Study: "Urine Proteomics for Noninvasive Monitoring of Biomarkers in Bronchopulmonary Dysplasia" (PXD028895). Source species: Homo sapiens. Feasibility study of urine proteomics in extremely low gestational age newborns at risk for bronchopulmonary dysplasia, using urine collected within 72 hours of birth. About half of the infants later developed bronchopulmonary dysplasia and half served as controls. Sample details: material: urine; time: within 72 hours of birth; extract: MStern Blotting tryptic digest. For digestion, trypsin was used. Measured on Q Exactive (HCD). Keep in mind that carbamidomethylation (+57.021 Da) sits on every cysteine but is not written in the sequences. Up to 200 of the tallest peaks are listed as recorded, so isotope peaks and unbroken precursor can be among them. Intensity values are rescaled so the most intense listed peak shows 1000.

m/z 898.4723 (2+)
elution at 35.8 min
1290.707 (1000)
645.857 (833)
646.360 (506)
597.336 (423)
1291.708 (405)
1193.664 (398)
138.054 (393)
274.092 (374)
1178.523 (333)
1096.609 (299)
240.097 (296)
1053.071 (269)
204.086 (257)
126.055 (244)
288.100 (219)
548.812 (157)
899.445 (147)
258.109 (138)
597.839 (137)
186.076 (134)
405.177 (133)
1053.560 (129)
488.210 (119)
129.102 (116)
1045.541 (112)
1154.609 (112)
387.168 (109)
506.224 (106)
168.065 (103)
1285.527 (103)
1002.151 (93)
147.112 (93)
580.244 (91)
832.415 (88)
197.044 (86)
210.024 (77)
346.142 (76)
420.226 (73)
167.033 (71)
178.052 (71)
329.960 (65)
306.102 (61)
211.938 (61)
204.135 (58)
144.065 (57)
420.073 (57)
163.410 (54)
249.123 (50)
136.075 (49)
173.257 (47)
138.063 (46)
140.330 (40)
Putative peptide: (fo)-QTFTPPPQLQQQQVK
Conf.: 35%
Next best: none of these 65%
Measured neutral mass: 1794.930 Da
Fragment annotation: 147.112 y1 | 1096.609 y9 | 548.812 y9^2+ | 1193.664 y10 | 597.336 y10^2+ | 1290.707 y11 | 645.857 y11^2+ | 258.109 b2 | 405.177 b3 | 506.224 b4 | 129.102 y1-H2O | 240.097 b2-H2O | 387.168 b3-H2O | 488.210 b4-H2O | 249.123 int. TF | 420.226 int. PPPQ | 597.839 y10^2+ iso1 | 646.360 y11^2+ iso1 | 1291.708 y11 iso1